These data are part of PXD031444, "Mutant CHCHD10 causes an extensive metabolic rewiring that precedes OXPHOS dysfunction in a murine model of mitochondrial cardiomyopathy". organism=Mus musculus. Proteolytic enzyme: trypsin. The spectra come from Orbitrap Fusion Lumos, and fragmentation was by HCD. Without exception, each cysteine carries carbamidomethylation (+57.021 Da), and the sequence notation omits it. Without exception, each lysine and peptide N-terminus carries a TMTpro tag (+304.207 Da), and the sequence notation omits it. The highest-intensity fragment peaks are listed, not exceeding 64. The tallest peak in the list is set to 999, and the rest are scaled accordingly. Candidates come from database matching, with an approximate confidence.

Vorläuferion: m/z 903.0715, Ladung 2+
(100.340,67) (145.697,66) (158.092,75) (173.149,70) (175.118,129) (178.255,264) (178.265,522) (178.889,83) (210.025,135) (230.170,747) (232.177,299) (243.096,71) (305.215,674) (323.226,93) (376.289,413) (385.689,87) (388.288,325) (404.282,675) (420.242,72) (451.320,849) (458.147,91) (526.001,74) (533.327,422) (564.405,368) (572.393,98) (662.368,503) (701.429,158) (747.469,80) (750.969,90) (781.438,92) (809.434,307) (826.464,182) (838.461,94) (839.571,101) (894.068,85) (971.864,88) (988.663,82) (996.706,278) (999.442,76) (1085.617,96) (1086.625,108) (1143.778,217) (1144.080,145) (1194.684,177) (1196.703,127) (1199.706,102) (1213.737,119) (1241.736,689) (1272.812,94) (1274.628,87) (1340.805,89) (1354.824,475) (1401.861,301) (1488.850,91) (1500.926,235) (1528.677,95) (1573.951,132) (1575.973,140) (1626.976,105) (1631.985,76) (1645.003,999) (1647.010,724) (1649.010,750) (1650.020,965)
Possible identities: {"VEEFKLK": "99%"}
Formula: C66[13C]21H144N12[15N]6O21
Calculated monoisotopic mass: 1804.1280 Da
Precursor error: +0.2 ppm
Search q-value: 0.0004
Neutral mass: 1804.128 Da
Fragment matches:
(100.340,67)[n/a] (145.697,66)[n/a] (158.092,75)[n/a] (173.149,70)[n/a] (175.118,129)[n/a] (178.255,264)[n/a] (178.265,522)[n/a] (178.889,83)[n/a] (210.025,135)[n/a] (230.170,747)[n/a] (232.177,299)[n/a] (243.096,71)[n/a] (305.215,674)[cleaved tag] (323.226,93)[n/a] (376.289,413)[a_1] (385.689,87)[n/a] (388.288,325)[n/a] (404.282,675)[b_1] (420.242,72)[n/a] (451.320,849)[y_1] (458.147,91)[n/a] (526.001,74)[n/a] (533.327,422)[b_2] (564.405,368)[y_2] (572.393,98)[y_4^2+] (662.368,503)[b_3] (701.429,158)[y_6^2+] (747.469,80)[n/a] (750.969,90)[n/a] (781.438,92)[a_4] (809.434,307)[b_4] (826.464,182)[n/a] (838.461,94)[internal EEFK] (839.571,101)[n/a] (894.068,85)[p-H2O^2+] (971.864,88)[n/a] (988.663,82)[n/a] (996.706,278)[y_3] (999.442,76)[n/a] (1085.617,96)[n/a] (1086.625,108)[n/a] (1143.778,217)[y_4] (1144.080,145)[n/a] (1194.684,177)[n/a] (1196.703,127)[n/a] (1199.706,102)[n/a] (1213.737,119)[a_5] (1241.736,689)[b_5] (1272.812,94)[y_5] (1274.628,87)[n/a] (1340.805,89)[n/a] (1354.824,475)[b_6] (1401.861,301)[y_6] (1488.850,91)[n/a] (1500.926,235)[n/a] (1528.677,95)[n/a] (1573.951,132)[n/a] (1575.973,140)[n/a] (1626.976,105)[n/a] (1631.985,76)[n/a] (1645.003,999)[n/a] (1647.010,724)[n/a] (1649.010,750)[n/a] (1650.020,965)[n/a]